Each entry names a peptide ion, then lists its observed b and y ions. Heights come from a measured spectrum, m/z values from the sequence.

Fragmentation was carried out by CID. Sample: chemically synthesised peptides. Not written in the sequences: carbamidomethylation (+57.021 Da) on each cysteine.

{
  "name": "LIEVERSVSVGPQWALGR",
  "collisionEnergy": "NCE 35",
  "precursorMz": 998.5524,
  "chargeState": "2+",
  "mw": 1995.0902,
  "mz": [820.9470,706.8915,884.4737,1256.6746,1070.5741,1169.6426,983.5421,1112.6310,885.4683,827.4523,926.5306,740.4301,1394.7638,1821.9857,602.3409,1013.5626,826.4437,942.0103,697.8856,771.4128,1580.8431,882.9858,1651.8802,356.2180,416.2616,507.2849,585.3299,455.2864,584.3290,730.3995,911.4965,345.2245,535.7907,628.8409,790.9252,1764.9644,492.2747,1769.9293,633.8563,1266.7052,1541.8184],
  "intensity": [999,939,689,589,500,420,380,380,370,330,300,200,170,140,130,120,110,100,80,80,80,70,70,60,60,50,50,40,40,40,40,30,30,30,30,30,20,20,10,10,10],
  "ann": ["y15^2","y13^2","y8","y12","y10","y11","y9","b10","y16^2","y7","b8","b6","b13","b17","y5","b9","b15^2","y17^2","b13^2","y14^2","b14","b16^2","b15","b3","y4","b9^2","b11^2","b4","b5","y6","b17^2","y3","y10^2","y12^2","b14^2","b16","y9^2","y16","b12^2","b12","y14"]
}

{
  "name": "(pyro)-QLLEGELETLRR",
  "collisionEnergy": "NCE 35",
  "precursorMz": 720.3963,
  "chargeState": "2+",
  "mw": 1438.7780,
  "mz": [487.2749,394.2429,1265.6736,545.3518,653.3141,338.2074,467.2500,551.7962,608.3383,787.4785,524.2715,674.3944,766.3981,458.7642,895.4407,973.5425,331.2201,444.3041,996.4884],
  "intensity": [999,330,230,180,110,100,90,70,70,50,40,30,30,20,20,20,10,10,10],
  "ann": ["y8^2","y6^2","b11","y4","b6","b3","b4","y9^2","y10^2","y6","b5","y5","b7","y7^2","b8","y8","y2","y3","b9"]
}

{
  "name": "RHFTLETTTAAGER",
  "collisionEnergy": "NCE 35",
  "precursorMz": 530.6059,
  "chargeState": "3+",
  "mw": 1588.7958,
  "mz": [615.3173,432.2201,604.3049,503.2572,361.1830,392.7086,443.2325,579.7988,493.7563,705.3526,784.4100,544.2802,806.4003,575.2910,655.3674,885.4577,403.7038,542.2834,643.8280,708.3493,175.1190,302.6561,304.1616,328.1874,353.1799,294.1673,441.2357,468.2251,271.6453,648.8251,717.3546,935.4429,986.5054,252.1323],
  "intensity": [999,549,470,460,430,300,240,240,180,170,140,130,130,110,90,70,60,60,60,60,50,50,50,50,50,40,40,40,30,30,30,30,30,10],
  "ann": ["b11^2","y4","y6","y5","y3","b6^2","b7^2","b10^2","b8^2","y7","b6","b9^2","y8","y11^2","b5","b7","y8^2","b4","b12^2","b13^2","y1","y6^2","y2","b5^2","y7^2","b2","b3","y9^2","b4^2","y12^2","y13^2","y9","b8","y5^2"]
}

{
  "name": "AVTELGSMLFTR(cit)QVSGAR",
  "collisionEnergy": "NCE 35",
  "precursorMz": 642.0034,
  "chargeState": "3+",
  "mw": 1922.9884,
  "mz": [877.4487,390.2096,767.9003,705.8616,303.1775,718.3661,617.3365,511.7725,811.4163,633.8348,489.2780,514.2871,875.4694,438.2383,568.3146,762.4036,1049.5336,902.4652,677.3508,826.9249,571.3086,789.3811,387.7145,401.2031,654.3369,658.3406,272.1605,774.4217,839.9271,1150.5813,246.1561,1022.5378,309.1719,1307.6664,1135.6218],
  "intensity": [999,799,500,470,450,370,360,330,310,300,290,270,190,180,180,180,150,140,120,120,100,90,70,60,60,60,50,50,50,50,40,40,20,20,10],
  "ann": ["y16^2","y4","b14^2","y13^2","y3","b13^2","y6","y9^2","b15^2","y11^2","y5","b5","y8","y8^2","y10^2","y14^2","b10","b9","y12^2","y15^2","b6","b8","y7^2","b4","b12^2","b7","b3","y7","b16^2","b11","y2","y9","y6^2","b12","y10"]
}

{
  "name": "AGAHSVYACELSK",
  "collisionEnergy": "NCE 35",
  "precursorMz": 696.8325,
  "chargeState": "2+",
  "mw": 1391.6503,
  "mz": [870.4026,1056.5031,597.2846,969.4710,523.2623,707.3392,337.1619,424.1939,1159.5200,636.3021,1046.4360,623.7797,632.8032,757.3628,661.3139,686.3256,347.2289,1246.5521,234.1448,476.2715,917.3934,580.2637,1193.5619,379.1850,459.2003,1264.5990,435.7049,528.7551],
  "intensity": [999,929,799,549,280,240,230,200,200,190,180,160,140,140,120,110,100,100,90,80,70,40,40,30,30,30,10,10],
  "ann": ["y7","y9","y10^2","y8","b6","y6","b4","b5","b11","y5","b10","b12^2","y11^2","b8","y12^2","b7","y3","b12","y2","y4","b9","b11^2","y10","b8^2","b9^2","y11","y7^2","y9^2"]
}

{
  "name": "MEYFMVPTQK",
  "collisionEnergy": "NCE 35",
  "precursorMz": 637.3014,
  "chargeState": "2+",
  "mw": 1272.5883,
  "mz": [473.2718,801.3310,1013.5125,572.3402,703.3807,850.4492,261.0904,424.1537,702.2626,571.2221,507.2599,425.7282,1127.4900,376.2191,898.3838,1142.5551,999.4315],
  "intensity": [999,619,380,330,330,220,180,150,140,120,100,50,40,30,20,20,10],
  "ann": ["y4","b6","y8","y5","y6","y7","b2","b3","b5","b4","y8^2","y7^2","b9","y3","b7","y9","b8"]
}

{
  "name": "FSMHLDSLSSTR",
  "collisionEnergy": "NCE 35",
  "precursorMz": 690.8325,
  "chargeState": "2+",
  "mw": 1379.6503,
  "mz": [765.3737,878.4578,508.2620,650.3468,573.7822,616.2912,617.2982,1015.5167,503.2071,731.3181,450.2307,563.3148,931.4342,363.1987,1146.5571,818.3502,1018.4662,366.1482,509.7368,235.1077,439.7325,1105.4983],
  "intensity": [999,899,829,490,450,370,310,280,230,230,200,90,90,60,60,50,50,30,20,10,10,10],
  "ann": ["y7","y8","y9^2","y6","y10^2","b5","y11^2","y9","b4","b6","y4","y5","b8","y3","y10","b7","b9","b3","b9^2","b2","y8^2","b10"]
}

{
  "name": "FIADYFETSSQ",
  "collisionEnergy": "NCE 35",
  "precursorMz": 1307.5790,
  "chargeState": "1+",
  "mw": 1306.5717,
  "mz": [987.4458,1161.5099,1074.4779,886.3981,698.2991,757.3555,1047.4265,610.2871,861.3625,976.3894,1160.5106,551.2308,422.1881,447.2238],
  "intensity": [999,935,892,719,322,290,236,140,129,97,97,64,32,32],
  "ann": ["b8","b10","b9","b7","y6","b6","y9","b5","y7","y8","y10","y5","y4","b4"]
}

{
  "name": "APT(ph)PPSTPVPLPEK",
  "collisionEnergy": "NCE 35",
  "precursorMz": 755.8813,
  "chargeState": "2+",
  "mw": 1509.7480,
  "mz": [1161.6514,581.3293,583.3450,373.2082,350.1112,779.4662,928.4176,1064.5986,1138.5544,967.5459,532.8030,720.3627,671.8364,682.4134,1364.6498,732.2964,880.5139,276.1554,440.7606,631.2487,484.2766,486.2922,544.2167,829.3492,1235.6072],
  "intensity": [999,879,649,460,310,300,300,230,200,140,130,130,120,120,110,100,80,50,50,50,40,30,30,20,20],
  "ann": ["y11","y11^2","y5","y3","b3","y7","b9","y10","b11","y9","y10^2","y13^2","y12^2","y6","b13","b7","y8","y2","y8^2","b6","y9^2","y4","b5","b8","b12"]
}

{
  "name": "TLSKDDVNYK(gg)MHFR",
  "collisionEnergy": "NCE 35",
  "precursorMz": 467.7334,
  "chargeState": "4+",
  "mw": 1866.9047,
  "mz": [551.9316,555.2691,590.2867,459.2463,215.1390,403.5380,498.2476,370.5152,604.8033,660.3199,719.8303,215.6366,416.7160,522.9209],
  "intensity": [999,130,80,70,40,40,30,20,20,20,20,10,10,10],
  "ann": ["y12^3","y7^2","y4","y3","b2","y8^3","y6^2","y7^3","y8^2","b6","y10^2","b4^2","y5^2","y11^3"]
}

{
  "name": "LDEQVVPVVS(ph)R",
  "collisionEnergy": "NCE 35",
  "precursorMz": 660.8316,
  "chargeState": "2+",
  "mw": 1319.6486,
  "mz": [637.3069,736.3753,684.3563,585.2878,604.2896,835.4437,540.2542,486.2195,546.7761,358.1609,979.5459,342.1173,880.4775,229.1183,319.1571,418.2255,441.1857,482.2548,963.5023],
  "intensity": [999,420,410,300,130,100,80,60,60,40,40,30,30,20,20,20,20,20,10],
  "ann": ["y5","y6","b6","b5","y10^2","y7","y4","b4","y9^2","b3","b9","y2","b8","b2","y5^2","y7^2","y3","y8^2","y8"]
}

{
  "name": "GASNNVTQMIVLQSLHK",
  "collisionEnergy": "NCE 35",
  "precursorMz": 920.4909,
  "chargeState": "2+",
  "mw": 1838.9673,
  "mz": [1297.7296,725.4304,824.4988,903.3989,1068.6234,937.5829,856.4616,612.3464,484.2878,1196.6820,1115.5514,1016.4830,1228.6354,1356.6940,755.9241,812.9456,1396.7981,543.2521,772.3584,847.4382,284.1717,397.2558,644.2998,1510.8411,1556.8101,1693.8690,649.3685,444.1837,698.9027,891.9802,1443.7261,598.8446],
  "intensity": [999,769,729,400,400,390,330,310,300,280,250,200,190,150,130,120,120,110,80,80,40,40,40,40,40,40,30,20,20,20,20,10],
  "ann": ["y11","y6","y7","b9","y9","y8","y15^2","y5","y4","y10","b11","b10","b12","b13","y13^2","y14^2","y12","b6","b8","b16^2","y2","y3","b7","y13","b15","b16","y11^2","b5","y12^2","y16^2","b14","y10^2"]
}

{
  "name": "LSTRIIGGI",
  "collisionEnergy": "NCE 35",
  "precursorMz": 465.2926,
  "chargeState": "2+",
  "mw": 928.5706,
  "mz": [684.4403,246.1448,729.4617,798.4832,741.4617,571.3562,359.2289,189.1234,816.4938,201.1234,399.7452,408.7505,628.4141,458.2722,132.1019,365.2345,371.2345,472.3130,229.6397,342.7238],
  "intensity": [999,370,330,250,240,210,140,130,130,100,100,60,50,40,30,20,20,20,10,10],
  "ann": ["b6","y3","y7","b8","b7","b5","y4","y2","y8","b2","b8^2","y8^2","y6","b4","y1","y7^2","b7^2","y5","b4^2","b6^2"]
}

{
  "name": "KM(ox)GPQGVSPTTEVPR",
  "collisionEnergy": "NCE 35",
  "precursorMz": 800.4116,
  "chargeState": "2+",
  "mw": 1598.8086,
  "mz": [886.4629,736.3641,1042.5527,1324.6855,371.2401,272.1717,634.3357,714.3604,662.8464,985.5313,1229.5830,1328.6515],
  "intensity": [999,777,444,444,333,222,222,222,111,111,111,111],
  "ann": ["y8","y14^2","y10","y13","y3","y2","y12^2","b7","y13^2","y9","b12","b13"]
}